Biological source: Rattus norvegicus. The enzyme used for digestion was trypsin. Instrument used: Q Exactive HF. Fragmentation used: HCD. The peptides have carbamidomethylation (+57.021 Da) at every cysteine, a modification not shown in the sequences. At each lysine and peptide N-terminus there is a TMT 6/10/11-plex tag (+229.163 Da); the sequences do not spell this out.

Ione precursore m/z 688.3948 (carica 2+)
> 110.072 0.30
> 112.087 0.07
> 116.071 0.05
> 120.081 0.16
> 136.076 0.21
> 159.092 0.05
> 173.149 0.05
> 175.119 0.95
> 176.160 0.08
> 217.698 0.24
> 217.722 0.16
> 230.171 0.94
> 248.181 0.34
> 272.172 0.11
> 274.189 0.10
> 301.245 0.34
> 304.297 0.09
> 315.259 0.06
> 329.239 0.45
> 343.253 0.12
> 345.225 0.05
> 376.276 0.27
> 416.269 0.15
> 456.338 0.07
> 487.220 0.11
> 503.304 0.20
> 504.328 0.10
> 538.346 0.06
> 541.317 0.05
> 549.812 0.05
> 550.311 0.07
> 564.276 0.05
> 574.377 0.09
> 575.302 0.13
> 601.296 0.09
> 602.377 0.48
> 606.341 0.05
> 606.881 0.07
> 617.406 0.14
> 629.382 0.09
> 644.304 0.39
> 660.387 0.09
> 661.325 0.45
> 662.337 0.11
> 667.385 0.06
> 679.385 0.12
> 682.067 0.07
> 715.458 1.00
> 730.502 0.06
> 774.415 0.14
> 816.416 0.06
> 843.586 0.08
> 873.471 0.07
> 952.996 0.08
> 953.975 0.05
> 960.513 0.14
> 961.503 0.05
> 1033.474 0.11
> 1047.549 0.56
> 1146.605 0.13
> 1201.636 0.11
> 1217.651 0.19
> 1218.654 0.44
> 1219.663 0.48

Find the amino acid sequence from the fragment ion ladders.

The precursor sits at m/z 688.3948 with charge 2+, so the neutral mass is 1374.775 Da.

y-ion ladder, read starting at the C-terminus, from H2O plus a proton (19.018):
y1 175.119: +156.101 = R
y? 564.276: +389.157 = a stretch of undetermined residues
y? 661.325: +97.049 = P
y? 774.415: +113.090 = L/I
y? 873.471: +99.056 = V
y? 960.513: +87.042 = S
y? 1047.549: +87.036 = S
From the last y ion to the intact peptide (MH+): 328.23 = V with the terminal +229.16

Reading the b ions from the N-terminus, with a proton (1.007) as the start:
b1 329.239: +328.232 = V with the terminal +229.16
b2 416.269: +87.030 = S
b3 503.304: +87.035 = S
b4 602.377: +99.073 = V
b5 715.458: +113.081 = L/I

These singly charged ions give only part of the sequence: VSSVLP[389.157]R. L stands for leucine or isoleucine, which have the same mass.

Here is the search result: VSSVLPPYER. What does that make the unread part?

PYE weighs 389.159, for the gap of 389.157.
The peptide's calculated mass is 1374.771 Da.

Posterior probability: 99%
Peak annotations:
m/z 175.119: y1
m/z 564.276: y4
m/z 661.325: y5
m/z 774.415: y6
m/z 873.471: y7
m/z 960.513: y8
m/z 1047.549: y9
m/z 329.239: b1
m/z 416.269: b2
m/z 503.304: b3
m/z 602.377: b4
m/z 715.458: b5
m/z 644.304: y5-NH3
m/z 301.245: a1
m/z 574.377: a4
m/z 679.385: precursor-H2O^2
m/z 487.220: int PPYE
m/z 112.087: R-NH3 immonium
m/z 136.076: Y immonium
m/z 230.171: whole tag